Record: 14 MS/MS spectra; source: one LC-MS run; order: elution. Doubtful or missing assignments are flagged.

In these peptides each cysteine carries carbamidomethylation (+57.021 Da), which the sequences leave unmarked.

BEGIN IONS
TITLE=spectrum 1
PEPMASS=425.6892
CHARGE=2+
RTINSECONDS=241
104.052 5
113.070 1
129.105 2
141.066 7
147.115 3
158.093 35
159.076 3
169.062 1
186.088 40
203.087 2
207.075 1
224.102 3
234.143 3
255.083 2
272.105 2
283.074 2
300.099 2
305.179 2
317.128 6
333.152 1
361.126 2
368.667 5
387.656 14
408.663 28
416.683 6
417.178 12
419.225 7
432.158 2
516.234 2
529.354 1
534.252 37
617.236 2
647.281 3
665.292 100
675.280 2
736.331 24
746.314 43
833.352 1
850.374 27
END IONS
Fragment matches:
mz,ion
147.115,y1
234.143,y2
305.179,y3
419.225,y4
534.252,y5
665.292,y6
333.152,y6++
736.331,y7
368.667,y7++
186.088,b2
317.128,b3
432.158,b4
617.236,b6
647.281,y6-H2O
169.062,b2-NH3
300.099,b3-NH3
158.093,a2
416.683,p-H2O++
417.178,p-NH3++
850.374,p
141.066,AS-H2O internal
159.076,AS internal
203.087,AM internal
104.052,immonium M
Shortlist:
1. NAMDNASK (99%)
Elemental formula: C32H55N11O14S | Mass error: -1.4 ppm | Matched intensity: 76% | Bonds covered: 7 of 7 | Order taken from the database: none

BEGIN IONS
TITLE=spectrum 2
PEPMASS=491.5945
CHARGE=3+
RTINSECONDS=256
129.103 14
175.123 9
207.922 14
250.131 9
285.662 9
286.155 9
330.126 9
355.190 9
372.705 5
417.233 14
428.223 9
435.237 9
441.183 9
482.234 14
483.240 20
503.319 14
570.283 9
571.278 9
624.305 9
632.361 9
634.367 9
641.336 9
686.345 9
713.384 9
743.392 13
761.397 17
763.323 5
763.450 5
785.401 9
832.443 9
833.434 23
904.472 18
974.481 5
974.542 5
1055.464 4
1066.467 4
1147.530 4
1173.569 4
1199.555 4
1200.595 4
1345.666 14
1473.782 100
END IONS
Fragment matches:
mz,ion
503.319,y4
632.361,y5
761.397,y6
832.443,y7
250.131,b4++
641.336,b6
129.103,y1-H2O
743.392,y6-H2O
482.234,b4-NH3
624.305,b6-NH3
Shortlist:
1. KNQQAAAEEEVKK (90%)
Elemental formula: C61H105N19O23 | Mass error: -0.9 ppm | Matched intensity: 24% | Bonds covered: 5 of 12 | Order taken from the database: K1-Q4, E10-K13

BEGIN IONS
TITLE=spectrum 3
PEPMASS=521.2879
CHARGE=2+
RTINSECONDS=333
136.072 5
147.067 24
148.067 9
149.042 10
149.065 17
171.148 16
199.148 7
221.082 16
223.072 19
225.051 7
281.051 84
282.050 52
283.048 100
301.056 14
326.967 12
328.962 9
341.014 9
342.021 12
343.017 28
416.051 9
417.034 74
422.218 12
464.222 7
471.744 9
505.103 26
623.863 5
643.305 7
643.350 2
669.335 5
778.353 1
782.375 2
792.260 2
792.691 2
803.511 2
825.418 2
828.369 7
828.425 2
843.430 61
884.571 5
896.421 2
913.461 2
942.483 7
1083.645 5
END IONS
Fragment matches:
mz,ion
643.305,y6
843.430,y8
422.218,y8++
942.483,y9
825.418,y8-H2O
171.148,a2
Shortlist:
1. VVSINTSGHK (90%)
Elemental formula: C44H76N14O15 | Mass error: -0.2 ppm | Matched intensity: 15% | Bonds covered: 3 of 9 | Order taken from the database: S3-I4, N5-K10

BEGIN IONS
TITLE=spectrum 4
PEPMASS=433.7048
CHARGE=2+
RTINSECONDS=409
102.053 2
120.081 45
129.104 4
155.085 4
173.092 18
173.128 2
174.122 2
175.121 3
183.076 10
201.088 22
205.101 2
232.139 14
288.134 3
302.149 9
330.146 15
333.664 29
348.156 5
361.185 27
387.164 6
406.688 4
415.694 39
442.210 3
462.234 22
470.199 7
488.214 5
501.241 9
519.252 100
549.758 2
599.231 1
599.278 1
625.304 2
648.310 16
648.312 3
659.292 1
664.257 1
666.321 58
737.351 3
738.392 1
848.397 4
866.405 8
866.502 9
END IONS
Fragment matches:
mz,ion
175.121,y1
232.139,y2
361.185,y3
462.234,y4
519.252,y5
666.321,y6
333.664,y6++
737.351,y7
201.088,b2
348.156,b3
501.241,y5-H2O
648.310,y6-H2O
183.076,b2-H2O
330.146,b3-H2O
387.164,b4-H2O
488.214,b5-H2O
102.053,a1
173.092,a2
866.405,p
120.081,immonium F
Shortlist:
1. EAFGTEGR (99%)
Elemental formula: C36H55N11O14 | Mass error: +2.4 ppm | Matched intensity: 80% | Bonds covered: 7 of 7 | Order taken from the database: none

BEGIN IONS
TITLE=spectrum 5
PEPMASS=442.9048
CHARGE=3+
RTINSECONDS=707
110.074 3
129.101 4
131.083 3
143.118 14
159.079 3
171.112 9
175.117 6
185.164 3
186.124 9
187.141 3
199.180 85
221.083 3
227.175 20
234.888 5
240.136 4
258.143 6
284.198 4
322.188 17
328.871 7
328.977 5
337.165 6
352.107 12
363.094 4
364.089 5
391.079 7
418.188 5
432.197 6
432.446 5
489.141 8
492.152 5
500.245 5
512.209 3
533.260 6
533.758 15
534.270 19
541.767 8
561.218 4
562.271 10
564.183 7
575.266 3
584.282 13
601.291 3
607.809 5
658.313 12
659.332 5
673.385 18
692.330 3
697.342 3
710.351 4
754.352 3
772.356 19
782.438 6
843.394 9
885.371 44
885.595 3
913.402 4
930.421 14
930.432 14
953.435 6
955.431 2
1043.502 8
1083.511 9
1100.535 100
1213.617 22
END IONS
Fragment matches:
mz,ion
500.245,y4
601.291,y5
658.313,y6
772.356,y7
843.394,y8
930.432,y9
1043.502,y10
1100.535,y11
1213.617,y12
227.175,b2
284.198,b3
129.101,y1-H2O
754.352,y7-H2O
913.402,y9-NH3
1083.511,y11-NH3
541.767,y11-H2O++
199.180,a2
143.118,IG-CO internal
171.112,IG internal
258.143,GLS internal
Shortlist:
1. LIGLSANGTESHK (99%)
Elemental formula: C56H95N17O20 | Mass error: -1.0 ppm | Matched intensity: 52% | Bonds covered: 9 of 12 | Order taken from the database: E10-K13

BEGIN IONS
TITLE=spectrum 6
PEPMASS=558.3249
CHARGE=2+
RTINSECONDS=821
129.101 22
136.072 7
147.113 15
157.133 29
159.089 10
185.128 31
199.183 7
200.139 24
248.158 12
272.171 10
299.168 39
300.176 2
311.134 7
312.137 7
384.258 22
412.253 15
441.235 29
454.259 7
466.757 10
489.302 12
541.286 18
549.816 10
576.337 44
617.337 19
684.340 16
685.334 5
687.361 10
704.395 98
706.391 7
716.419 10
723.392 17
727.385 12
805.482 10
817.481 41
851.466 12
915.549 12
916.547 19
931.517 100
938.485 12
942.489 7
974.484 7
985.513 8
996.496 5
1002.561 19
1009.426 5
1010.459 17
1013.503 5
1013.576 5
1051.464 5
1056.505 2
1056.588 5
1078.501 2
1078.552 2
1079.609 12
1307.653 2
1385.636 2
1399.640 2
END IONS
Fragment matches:
mz,ion
147.113,y1
248.158,y2
489.302,y4
576.337,y5
704.395,y6
817.481,y7
931.517,y8
1002.561,y9
185.128,b2
299.168,b3
412.253,b4
129.101,y1-H2O
687.361,y6-NH3
985.513,y9-NH3
851.466,b8-NH3
157.133,a2
384.258,a4
549.816,p-NH3++
Shortlist:
1. IANIQSQLTK (99%)
Elemental formula: C48H86N14O16 | Mass error: +0.6 ppm | Matched intensity: 60% | Bonds covered: 8 of 9 | Order taken from the database: Q7-L8

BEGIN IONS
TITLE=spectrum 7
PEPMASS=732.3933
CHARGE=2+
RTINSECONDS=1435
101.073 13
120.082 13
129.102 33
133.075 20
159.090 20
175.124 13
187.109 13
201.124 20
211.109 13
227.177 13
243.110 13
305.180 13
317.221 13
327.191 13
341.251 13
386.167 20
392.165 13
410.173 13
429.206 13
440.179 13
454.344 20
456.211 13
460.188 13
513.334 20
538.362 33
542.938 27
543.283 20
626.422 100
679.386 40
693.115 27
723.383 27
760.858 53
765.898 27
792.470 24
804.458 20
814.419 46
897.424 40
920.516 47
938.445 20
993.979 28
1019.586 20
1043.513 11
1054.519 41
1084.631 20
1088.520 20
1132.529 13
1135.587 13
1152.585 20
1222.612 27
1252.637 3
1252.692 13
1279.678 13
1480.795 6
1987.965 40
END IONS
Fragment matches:
mz,ion
305.180,y3
679.386,y6
792.470,y7
920.516,y8
1019.586,y9
243.110,b3
129.102,y1-H2O
723.383,p-H2O++
120.082,immonium F
Shortlist:
1. ANGTTVQIFNLGTK (90%)
Elemental formula: C64H106N18O21 | Mass error: -4.1 ppm | Matched intensity: 19% | Bonds covered: 6 of 13 | Order taken from the database: A1-G3, F9-L11, G12-K14

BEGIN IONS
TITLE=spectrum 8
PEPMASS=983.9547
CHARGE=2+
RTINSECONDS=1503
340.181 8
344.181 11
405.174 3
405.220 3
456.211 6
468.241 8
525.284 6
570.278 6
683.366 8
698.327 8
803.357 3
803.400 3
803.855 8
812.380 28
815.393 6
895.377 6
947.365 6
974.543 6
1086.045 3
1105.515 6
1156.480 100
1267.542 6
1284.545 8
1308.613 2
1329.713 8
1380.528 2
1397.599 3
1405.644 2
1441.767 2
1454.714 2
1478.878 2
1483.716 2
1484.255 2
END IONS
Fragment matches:
mz,ion
1156.480,y9
1284.545,y10
812.380,y13++
344.181,b3
570.278,b5
683.366,b6
1267.542,y10-NH3
803.357,y13-H2O++
803.855,y13-NH3++
Shortlist:
1. TELPELQPDESEFNYR (90%)
Elemental formula: C86H127N21O32 | Mass error: -0.4 ppm | Matched intensity: 63% | Bonds covered: 4 of 15 | Order taken from the database: T1-L3, P4-E5, P8-R16

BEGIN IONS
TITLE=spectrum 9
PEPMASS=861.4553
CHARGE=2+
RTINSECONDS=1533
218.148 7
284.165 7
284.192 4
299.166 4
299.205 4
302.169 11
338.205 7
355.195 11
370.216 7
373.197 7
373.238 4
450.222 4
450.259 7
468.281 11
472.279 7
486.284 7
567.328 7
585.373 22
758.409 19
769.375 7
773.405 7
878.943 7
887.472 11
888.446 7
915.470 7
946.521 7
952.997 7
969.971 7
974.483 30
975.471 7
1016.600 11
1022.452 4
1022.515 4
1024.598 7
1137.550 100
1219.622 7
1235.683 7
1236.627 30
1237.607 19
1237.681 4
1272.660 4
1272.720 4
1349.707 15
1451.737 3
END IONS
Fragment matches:
mz,ion
758.409,y6
887.472,y7
974.483,y8
1137.550,y9
1236.627,y10
1349.707,y11
486.284,b5
355.195,b4-H2O
468.281,b5-H2O
302.169,LST internal
Shortlist:
1. ALSTLVYSENIDLQR (90%)
Elemental formula: C75H124N20O26 | Mass error: -2.0 ppm | Matched intensity: 50% | Bonds covered: 6 of 14 | Order taken from the database: A1-T4, N10-R15

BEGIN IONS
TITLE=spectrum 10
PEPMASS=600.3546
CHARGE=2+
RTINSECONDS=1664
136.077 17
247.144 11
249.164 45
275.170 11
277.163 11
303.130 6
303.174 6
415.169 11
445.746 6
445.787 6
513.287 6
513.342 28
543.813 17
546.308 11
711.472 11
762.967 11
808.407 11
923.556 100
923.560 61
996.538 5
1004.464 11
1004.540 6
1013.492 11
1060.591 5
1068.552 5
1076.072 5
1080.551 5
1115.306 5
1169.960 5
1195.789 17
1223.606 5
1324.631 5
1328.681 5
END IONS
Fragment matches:
mz,ion
275.170,y3
711.472,y7
923.556,y9
543.813,y10++
249.164,a2
136.077,immonium Y
Shortlist:
1. LYPDLPIIAGK (90%)
Elemental formula: C58H94N12O15 | Mass error: -1.3 ppm | Matched intensity: 42% | Bonds covered: 4 of 10 | Order taken from the database: P3-D4, L5-I8, A9-K11

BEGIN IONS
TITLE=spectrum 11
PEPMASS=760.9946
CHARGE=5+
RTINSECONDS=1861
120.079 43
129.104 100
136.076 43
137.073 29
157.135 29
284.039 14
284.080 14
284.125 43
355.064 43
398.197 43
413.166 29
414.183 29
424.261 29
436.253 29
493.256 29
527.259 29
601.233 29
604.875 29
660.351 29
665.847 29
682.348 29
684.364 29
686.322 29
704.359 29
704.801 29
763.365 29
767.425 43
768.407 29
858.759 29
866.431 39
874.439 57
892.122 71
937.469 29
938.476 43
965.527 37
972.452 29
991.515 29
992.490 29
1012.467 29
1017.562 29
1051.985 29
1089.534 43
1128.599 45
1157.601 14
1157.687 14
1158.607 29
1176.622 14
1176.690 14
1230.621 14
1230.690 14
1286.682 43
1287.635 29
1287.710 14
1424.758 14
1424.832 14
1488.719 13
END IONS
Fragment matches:
mz,ion
866.431,y7
937.469,y8
767.425,b7
965.527,b9
1128.599,b10
1286.682,b12
129.104,y1-H2O
120.079,immonium F
136.076,immonium Y
Shortlist:
1. LKPGEELPTYTGPYIDVRDVAEAHLVAFEKEDAK (60%)
2. something unlisted (40%)

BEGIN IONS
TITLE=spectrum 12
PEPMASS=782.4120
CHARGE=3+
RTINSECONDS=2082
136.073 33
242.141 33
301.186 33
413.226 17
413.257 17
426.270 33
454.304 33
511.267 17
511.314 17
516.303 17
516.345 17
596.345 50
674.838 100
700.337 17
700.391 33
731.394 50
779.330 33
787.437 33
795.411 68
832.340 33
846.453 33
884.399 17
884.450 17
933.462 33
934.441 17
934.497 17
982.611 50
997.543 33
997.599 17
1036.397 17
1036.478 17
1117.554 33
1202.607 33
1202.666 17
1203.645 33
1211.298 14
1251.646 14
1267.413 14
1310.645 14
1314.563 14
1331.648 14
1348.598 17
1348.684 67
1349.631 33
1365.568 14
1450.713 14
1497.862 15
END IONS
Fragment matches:
mz,ion
933.462,y8
1348.684,y12
674.838,y12++
454.304,b5
787.437,b8
1331.648,y12-NH3
Shortlist:
1. VLAVAADFPIPGFNTTNTNNLR (60%)
2. something unlisted (40%)

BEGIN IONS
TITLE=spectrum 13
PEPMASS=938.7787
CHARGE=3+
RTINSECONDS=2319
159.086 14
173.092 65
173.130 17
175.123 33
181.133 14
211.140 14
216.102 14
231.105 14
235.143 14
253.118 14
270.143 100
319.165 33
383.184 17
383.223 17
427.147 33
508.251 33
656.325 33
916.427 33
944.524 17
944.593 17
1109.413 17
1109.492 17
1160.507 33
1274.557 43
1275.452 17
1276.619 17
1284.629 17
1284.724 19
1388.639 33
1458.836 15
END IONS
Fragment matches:
mz,ion
173.092,y2
270.143,y3
383.223,y4
916.427,b8
1160.507,b10
1388.639,b12
Shortlist:
1. TPLEAFEQDEDLEASDIVDVSQLPPG (60%)
2. something unlisted (40%)

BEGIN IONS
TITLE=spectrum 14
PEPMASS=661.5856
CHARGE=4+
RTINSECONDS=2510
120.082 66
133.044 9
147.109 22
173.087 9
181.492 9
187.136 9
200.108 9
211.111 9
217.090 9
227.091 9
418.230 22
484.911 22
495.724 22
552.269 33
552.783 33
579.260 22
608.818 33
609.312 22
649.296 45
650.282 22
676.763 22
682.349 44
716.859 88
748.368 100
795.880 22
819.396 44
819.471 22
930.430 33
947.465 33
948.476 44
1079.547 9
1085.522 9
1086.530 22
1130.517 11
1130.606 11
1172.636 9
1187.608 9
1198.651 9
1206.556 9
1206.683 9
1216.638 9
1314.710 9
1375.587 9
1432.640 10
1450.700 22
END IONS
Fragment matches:
mz,ion
418.230,y4
649.296,y6
748.368,y7
819.396,y8
947.465,y9
495.724,b8++
552.269,b9++
1216.638,b10
608.818,b10++
682.349,b11++
1450.700,b12
948.476,b16++
930.430,y9-NH3
1187.608,y21-H2O++
1085.522,b9-H2O
1086.530,b9-NH3
716.859,b12-H2O++
120.082,immonium F
133.044,immonium C(cam)
Shortlist:
1. HNIHCNLTLLFSFVQAVACAEAK (90%)
Elemental formula: C117H183N33O33S2 | Mass error: +1.3 ppm | Matched intensity: 65% | Bonds covered: 10 of 22 | Order taken from the database: H1-T8, F13-V14, A18-C19, A20-K23

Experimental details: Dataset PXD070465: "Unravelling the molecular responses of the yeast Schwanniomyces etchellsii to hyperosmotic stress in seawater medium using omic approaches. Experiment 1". Experimental condition: organism: Schwanniomyces etchellsii; strain: CECT 11406; material: yeast cells. Digest: trypsin. Instrument used: TripleTOF 6600+.